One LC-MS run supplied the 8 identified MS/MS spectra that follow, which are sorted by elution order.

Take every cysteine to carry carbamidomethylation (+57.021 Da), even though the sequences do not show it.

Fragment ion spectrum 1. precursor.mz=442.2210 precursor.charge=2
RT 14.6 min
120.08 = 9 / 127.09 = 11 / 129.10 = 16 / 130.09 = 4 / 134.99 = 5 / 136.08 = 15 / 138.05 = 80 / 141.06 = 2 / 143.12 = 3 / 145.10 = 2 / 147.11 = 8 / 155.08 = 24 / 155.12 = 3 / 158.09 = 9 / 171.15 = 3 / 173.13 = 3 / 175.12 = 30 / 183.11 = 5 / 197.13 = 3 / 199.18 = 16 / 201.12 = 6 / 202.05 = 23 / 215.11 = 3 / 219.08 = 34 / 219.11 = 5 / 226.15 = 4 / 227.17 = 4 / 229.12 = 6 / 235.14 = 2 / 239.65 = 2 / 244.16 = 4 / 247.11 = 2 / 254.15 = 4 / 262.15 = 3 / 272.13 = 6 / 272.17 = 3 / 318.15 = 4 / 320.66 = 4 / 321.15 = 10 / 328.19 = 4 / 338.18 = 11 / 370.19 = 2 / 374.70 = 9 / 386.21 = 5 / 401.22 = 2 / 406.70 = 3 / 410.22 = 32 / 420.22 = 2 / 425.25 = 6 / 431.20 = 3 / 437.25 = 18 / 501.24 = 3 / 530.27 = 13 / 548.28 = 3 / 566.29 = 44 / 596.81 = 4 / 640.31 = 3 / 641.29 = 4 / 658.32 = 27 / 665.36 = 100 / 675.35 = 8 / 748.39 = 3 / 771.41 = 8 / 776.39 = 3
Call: AM(ox)VEVYR
Certainty: 0.99
Modified residues: oxidation on M2 | Chemical formula: C38H62N10O12S
Assignments: imm(Y) = 136.08, b(2)-64 = 155.08, y(1)-17 = 158.09, y(1) = 175.12, int. VE-28 = 201.12, b(2) = 219.08, int. M(ox)V-28 = 219.11, int. VE = 229.12, int. M(ox)V = 247.11, b(3)-64 = 254.15, b(3) = 318.15, y(2)-17 = 321.15, int. VEV = 328.19, y(2) = 338.18, y(6)-64(2+) = 374.70, y(6)(2+) = 406.70, prec-64(2+) = 410.22, y(3)-17 = 420.22, y(3) = 437.25, y(4)-18 = 548.28, y(4) = 566.29, y(5) = 665.36

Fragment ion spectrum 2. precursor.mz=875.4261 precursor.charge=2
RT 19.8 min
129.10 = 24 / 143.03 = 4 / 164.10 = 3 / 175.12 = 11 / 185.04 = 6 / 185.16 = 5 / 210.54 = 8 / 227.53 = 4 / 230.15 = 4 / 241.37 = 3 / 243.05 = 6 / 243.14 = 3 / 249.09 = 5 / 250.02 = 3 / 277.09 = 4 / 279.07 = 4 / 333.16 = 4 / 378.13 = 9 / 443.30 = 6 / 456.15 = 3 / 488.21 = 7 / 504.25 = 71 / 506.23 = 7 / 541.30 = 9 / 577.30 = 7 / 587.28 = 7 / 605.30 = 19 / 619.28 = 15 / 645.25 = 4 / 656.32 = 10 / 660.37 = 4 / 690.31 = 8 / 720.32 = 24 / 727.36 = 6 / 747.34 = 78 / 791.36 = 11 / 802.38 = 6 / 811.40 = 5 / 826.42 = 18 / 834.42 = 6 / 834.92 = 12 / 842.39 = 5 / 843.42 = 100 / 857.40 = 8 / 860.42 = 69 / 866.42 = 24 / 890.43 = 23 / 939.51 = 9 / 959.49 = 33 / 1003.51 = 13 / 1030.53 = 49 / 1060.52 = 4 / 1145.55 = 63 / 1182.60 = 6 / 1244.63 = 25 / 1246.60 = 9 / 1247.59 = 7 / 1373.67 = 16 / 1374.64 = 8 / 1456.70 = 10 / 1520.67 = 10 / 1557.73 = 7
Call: KTM(ox)EVDAVIGADGANSR
Certainty: 0.99
Modified residues: oxidation on M3 | Chemical formula: C70H120N22O28S | Protein's organism: Arabidopsis thaliana
Assignments: y(1) = 175.12, b(2) = 230.15, int. TM(ox) = 249.09, int. M(ox)E = 277.09, int. TM(ox)E = 378.13, b(4)-18 = 488.21, y(5) = 504.25, b(4) = 506.23, b(5)-64 = 541.30, a(5) = 577.30, b(5)-18 = 587.28, b(5) = 605.30, y(6) = 619.28, b(6)-64 = 656.32, y(7) = 690.31, b(6) = 720.32, b(7)-64 = 727.36, y(8) = 747.34, b(7) = 791.36, y(16)-18(2+) = 802.38, prec-64(2+) = 843.42, y(9) = 860.42, prec-18(2+) = 866.42, b(8) = 890.43, b(9)-64 = 939.51, y(10) = 959.49, b(9) = 1003.51, y(11) = 1030.53, b(10) = 1060.52, y(12) = 1145.55, b(12)-64 = 1182.60, y(13) = 1244.63, b(12) = 1246.60, y(14) = 1373.67, b(14) = 1374.64, y(15)-64 = 1456.70, b(16)-18 = 1557.73

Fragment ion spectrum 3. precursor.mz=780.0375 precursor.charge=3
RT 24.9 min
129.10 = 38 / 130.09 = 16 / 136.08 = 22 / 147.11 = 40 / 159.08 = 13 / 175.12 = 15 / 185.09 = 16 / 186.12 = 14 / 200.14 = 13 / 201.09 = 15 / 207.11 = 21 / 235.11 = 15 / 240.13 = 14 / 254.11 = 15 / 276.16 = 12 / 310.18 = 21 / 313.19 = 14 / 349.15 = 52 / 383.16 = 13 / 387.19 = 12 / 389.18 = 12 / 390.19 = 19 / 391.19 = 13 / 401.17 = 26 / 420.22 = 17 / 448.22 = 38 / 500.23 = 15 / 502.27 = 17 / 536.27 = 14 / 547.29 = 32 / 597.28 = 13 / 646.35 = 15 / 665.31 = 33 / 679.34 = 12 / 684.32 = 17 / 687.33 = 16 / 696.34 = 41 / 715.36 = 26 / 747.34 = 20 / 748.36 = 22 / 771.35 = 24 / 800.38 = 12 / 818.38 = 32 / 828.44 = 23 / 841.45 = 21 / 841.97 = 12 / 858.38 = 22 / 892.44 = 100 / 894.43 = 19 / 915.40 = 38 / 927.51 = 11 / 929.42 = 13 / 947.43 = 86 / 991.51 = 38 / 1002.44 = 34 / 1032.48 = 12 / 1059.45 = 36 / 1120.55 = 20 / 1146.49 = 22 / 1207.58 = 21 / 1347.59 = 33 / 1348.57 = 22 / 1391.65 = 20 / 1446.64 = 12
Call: AKETSTEAEPSSEVLNEM(ox)IEK
Certainty: 0.99
Modified residues: oxidation on M18 | Chemical formula: C96H160N24O41S
Assignments: y(1)-18 = 129.10, y(1)-17 = 130.09, y(1) = 147.11, int. PS = 185.09, b(2) = 200.14, int. EA = 201.09, y(2) = 276.16, y(6)(2+) = 390.19, int. EPSS = 401.17, b(5)-17 = 500.23, y(4) = 536.27, y(5) = 665.31, y(12)-18(2+) = 687.33, y(12)(2+) = 696.34, y(6)-64 = 715.36, b(7) = 747.34, b(8)-18 = 800.38, b(8) = 818.38, y(7)-64 = 828.44, y(7) = 892.44, y(8)-64 = 927.51, b(9)-18 = 929.42, b(9) = 947.43, y(8) = 991.51, y(9) = 1120.55, y(10) = 1207.58, b(13) = 1347.59, y(12) = 1391.65, b(14) = 1446.64

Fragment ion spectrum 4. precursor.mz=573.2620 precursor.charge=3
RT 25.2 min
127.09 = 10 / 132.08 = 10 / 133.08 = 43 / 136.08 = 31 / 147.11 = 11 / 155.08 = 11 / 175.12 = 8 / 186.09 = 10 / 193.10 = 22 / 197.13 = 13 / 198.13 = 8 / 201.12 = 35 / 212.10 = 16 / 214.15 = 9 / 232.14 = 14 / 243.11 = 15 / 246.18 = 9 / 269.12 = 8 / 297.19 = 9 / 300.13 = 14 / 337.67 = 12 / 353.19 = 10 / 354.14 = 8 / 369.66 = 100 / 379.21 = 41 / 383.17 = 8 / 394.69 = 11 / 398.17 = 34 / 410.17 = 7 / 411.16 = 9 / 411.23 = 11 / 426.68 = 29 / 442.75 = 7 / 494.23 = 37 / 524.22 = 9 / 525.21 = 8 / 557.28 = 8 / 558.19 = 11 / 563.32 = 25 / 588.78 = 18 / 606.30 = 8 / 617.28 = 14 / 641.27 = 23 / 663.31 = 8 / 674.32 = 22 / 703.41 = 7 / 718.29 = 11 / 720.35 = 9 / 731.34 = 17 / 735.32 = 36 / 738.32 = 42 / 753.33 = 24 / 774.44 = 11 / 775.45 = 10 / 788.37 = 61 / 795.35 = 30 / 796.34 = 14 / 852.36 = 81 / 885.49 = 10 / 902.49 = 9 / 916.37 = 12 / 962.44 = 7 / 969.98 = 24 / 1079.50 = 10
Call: GGQGGAGGPGGLGGPM(ox)DFGR
Certainty: 0.99
Modified residues: oxidation on M16 | Chemical formula: C70H108N24O25S
Assignments: int. GP-28 = 127.09, int. GP = 155.08, y(1) = 175.12, int. GQ = 186.09, int. GGP = 212.10, y(2) = 232.14, b(3) = 243.11, int. GGPG = 269.12, b(4) = 300.13, y(6)-64(2+) = 337.67, y(6)(2+) = 369.66, y(3) = 379.21, y(8)-64(2+) = 394.69, y(7)(2+) = 398.17, b(6)-18 = 410.17, b(6)-17 = 411.16, y(8)(2+) = 426.68, y(4) = 494.23, b(8)-18 = 524.22, y(12)(2+) = 588.78, y(13)(2+) = 617.28, y(5) = 641.27, y(6)-64 = 674.32, y(7)-64 = 731.34, b(11)-18 = 735.32, y(6) = 738.32, b(11) = 753.33, y(8)-64 = 788.37, y(7) = 795.35, y(8) = 852.36, b(14)-18 = 962.44

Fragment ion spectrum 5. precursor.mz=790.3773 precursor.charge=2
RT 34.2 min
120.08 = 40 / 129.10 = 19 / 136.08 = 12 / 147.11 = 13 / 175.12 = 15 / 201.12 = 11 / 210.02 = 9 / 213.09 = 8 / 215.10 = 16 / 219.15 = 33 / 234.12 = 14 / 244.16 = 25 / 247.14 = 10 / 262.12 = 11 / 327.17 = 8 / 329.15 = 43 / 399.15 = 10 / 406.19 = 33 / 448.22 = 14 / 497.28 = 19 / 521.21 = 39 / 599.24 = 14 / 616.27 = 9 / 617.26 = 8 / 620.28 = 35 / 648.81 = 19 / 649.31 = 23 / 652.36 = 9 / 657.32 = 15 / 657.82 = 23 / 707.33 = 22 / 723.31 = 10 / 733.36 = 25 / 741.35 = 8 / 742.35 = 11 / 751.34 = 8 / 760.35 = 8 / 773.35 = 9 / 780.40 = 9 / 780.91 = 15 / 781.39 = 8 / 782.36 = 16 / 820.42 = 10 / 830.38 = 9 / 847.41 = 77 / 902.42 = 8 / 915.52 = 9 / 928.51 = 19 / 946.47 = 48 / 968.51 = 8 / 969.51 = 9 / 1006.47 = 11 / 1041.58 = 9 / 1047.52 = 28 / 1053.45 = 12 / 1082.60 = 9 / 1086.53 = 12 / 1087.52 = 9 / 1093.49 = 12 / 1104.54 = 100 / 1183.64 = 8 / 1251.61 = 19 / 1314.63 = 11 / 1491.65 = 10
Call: VDNFGTVNLVDACR
Certainty: 0.99
Modified residues: only the fixed ones | Chemical formula: C66H106N20O23S | Protein's organism: Arabidopsis thaliana
Assignments: imm(F) = 120.08, y(1) = 175.12, int. TV = 201.12, b(2) = 215.10, int. NF-28 = 234.12, int. NF = 262.12, b(3) = 329.15, y(3) = 406.19, y(4) = 521.21, b(6)-18 = 616.27, b(6)-17 = 617.26, y(5) = 620.28, y(8) = 946.47, y(9) = 1047.52, y(10)-18 = 1086.53, y(10)-17 = 1087.52, y(10) = 1104.54, y(11) = 1251.61

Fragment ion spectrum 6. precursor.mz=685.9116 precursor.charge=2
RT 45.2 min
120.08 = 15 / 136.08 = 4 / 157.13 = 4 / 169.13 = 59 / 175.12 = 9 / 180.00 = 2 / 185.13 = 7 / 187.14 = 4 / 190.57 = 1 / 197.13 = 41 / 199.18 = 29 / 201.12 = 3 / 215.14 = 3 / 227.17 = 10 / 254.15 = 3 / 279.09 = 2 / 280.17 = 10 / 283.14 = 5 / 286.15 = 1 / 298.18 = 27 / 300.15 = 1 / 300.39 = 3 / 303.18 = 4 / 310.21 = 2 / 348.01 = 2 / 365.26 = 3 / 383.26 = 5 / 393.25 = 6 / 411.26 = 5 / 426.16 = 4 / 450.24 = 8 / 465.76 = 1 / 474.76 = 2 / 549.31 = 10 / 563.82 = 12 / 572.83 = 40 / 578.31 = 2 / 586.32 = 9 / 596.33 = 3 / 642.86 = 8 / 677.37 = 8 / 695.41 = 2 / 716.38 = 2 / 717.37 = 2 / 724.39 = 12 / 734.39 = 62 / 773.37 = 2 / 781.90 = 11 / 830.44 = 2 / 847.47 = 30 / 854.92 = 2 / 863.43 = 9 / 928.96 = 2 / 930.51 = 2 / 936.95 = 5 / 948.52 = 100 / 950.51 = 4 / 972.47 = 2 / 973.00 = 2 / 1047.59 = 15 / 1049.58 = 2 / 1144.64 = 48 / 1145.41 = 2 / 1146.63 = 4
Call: LIPVTLGQVFQR
Certainty: 0.99
Modified residues: none | Chemical formula: C64H107N17O16
Assignments: imm(F) = 120.08, int. PV-28 = 169.13, y(1) = 175.12, int. TL-28 = 187.14, int. PV = 197.13, a(2) = 199.18, int. VT = 201.12, int. TL = 215.14, b(2) = 227.17, int. PVT-18 = 280.17, y(2)-17 = 286.15, int. PVT = 298.18, y(2) = 303.18, int. IPV = 310.21, int. IPVT = 411.26, y(3) = 450.24, y(8)-18(2+) = 465.76, y(8)(2+) = 474.76, y(4) = 549.31, y(10)-18(2+) = 563.82, y(10)(2+) = 572.83, int. PVTLGQ = 596.33, y(5) = 677.37, y(6)-17 = 717.37, y(6) = 734.39, y(7)-17 = 830.44, y(7) = 847.47, y(8)-18 = 930.51, y(8) = 948.52, y(9) = 1047.59, y(10) = 1144.64

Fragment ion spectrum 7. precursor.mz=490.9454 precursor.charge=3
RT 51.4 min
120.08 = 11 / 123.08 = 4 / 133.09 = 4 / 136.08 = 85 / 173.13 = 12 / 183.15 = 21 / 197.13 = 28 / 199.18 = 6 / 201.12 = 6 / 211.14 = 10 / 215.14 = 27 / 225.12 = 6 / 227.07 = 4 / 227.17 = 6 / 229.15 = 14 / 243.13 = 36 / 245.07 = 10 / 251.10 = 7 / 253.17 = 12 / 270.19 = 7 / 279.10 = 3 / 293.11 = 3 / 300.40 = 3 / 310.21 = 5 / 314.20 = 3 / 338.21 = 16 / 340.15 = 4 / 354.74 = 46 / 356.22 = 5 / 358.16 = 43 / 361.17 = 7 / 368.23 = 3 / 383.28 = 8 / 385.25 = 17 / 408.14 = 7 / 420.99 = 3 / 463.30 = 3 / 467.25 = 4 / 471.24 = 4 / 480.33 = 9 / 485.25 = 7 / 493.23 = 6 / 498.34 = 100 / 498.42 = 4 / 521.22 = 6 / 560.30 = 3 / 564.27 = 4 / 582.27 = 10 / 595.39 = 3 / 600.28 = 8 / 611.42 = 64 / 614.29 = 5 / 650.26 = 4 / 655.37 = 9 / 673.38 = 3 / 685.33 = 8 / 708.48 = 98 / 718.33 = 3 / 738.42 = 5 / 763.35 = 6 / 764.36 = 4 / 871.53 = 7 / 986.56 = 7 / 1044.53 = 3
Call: ELLEDYPLLRPL
Certainty: 0.99
Modified residues: none | Chemical formula: C69H111N15O20
Assignments: imm(Y) = 136.08, int. LL-28 = 199.18, y(2)-18 = 211.14, a(2) = 215.14, b(2)-18 = 225.12, int. ED-18 = 227.07, int. LL = 227.17, y(2) = 229.15, b(2) = 243.13, int. ED = 245.07, int. DY-28 = 251.10, int. LR = 270.19, int. DY = 279.10, b(3)-18 = 338.21, int. LED-18 = 340.15, y(6)(2+) = 354.74, b(3) = 356.22, int. LED = 358.16, y(3)-17 = 368.23, int. LLR = 383.28, y(3) = 385.25, int. EDY = 408.14, b(4)-18 = 467.25, y(4)-18 = 480.33, y(4) = 498.34, int. LEDY = 521.22, b(5)-18 = 582.27, b(5) = 600.28, y(5) = 611.42, y(6) = 708.48, b(6) = 763.35, y(8) = 986.56

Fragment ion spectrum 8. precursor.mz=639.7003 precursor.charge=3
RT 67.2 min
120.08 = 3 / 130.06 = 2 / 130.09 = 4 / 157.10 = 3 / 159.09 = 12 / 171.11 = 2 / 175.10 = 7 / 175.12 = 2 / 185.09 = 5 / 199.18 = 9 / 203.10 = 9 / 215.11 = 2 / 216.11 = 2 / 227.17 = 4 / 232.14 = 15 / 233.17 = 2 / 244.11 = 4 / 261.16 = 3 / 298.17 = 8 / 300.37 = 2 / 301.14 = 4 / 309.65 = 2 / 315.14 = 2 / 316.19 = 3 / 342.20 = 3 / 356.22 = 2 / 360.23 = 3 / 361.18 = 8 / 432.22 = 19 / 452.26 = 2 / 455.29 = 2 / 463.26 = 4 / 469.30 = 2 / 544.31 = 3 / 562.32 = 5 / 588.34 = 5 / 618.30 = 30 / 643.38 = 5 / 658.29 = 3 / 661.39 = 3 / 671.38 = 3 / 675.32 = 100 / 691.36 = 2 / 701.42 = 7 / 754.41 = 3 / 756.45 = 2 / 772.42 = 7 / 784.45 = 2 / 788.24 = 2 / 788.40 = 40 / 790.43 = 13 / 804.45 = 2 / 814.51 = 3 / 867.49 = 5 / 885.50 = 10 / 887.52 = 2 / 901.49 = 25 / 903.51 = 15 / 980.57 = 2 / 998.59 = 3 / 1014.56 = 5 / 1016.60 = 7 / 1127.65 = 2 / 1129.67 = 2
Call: TTLFVVELILIGWAEGR
Certainty: 0.99
Modified residues: none | Chemical formula: C91H145N21O24
Assignments: imm(F) = 120.08, imm(W) = 159.09, int. IG = 171.11, a(2) = 175.10, y(1) = 175.12, b(2)-18 = 185.09, int. LI-28 = 199.18, b(2) = 203.10, y(2)-17 = 215.11, int. GW-28 = 216.11, int. LI = 227.17, y(2) = 232.14, int. LF-28 = 233.17, int. GW = 244.11, int. LF = 261.16, b(3)-18 = 298.17, y(5)-17(2+) = 301.14, y(5)(2+) = 309.65, int. GWA = 315.14, b(3) = 316.19, int. VEL = 342.20, int. ELI = 356.22, int. LFV = 360.23, y(3) = 361.18, y(4) = 432.22, int. VELI = 455.29, b(4) = 463.26, int. ELIL = 469.30, b(5)-18 = 544.31, b(5) = 562.32, y(5) = 618.30, b(6)-18 = 643.38, y(6)-17 = 658.29, b(6) = 661.39, y(6) = 675.32, b(7)-18 = 772.42, y(7) = 788.40, b(7) = 790.43, b(8)-18 = 885.50, y(8) = 901.49, b(8) = 903.51, b(9)-18 = 998.59, y(9) = 1014.56, b(9) = 1016.60, y(10) = 1127.65

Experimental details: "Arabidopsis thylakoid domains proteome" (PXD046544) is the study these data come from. In terms of species, the sample is from Arabidopsis thaliana. Thylakoids from rosettes solubilised with digitonin, fractions pelleted by differential centrifugation; short SDS-PAGE, in-gel trypsin digestion; C18 nanoLC 60 min gradient, Q Exactive HF data-dependent MS/MS, iRT peptides spiked. Sample conditions: strain: Col-0; genotype: wild type; material: thylakoid stroma lamellae fraction. Enzyme: trypsin. Method used for fragmentation: HCD.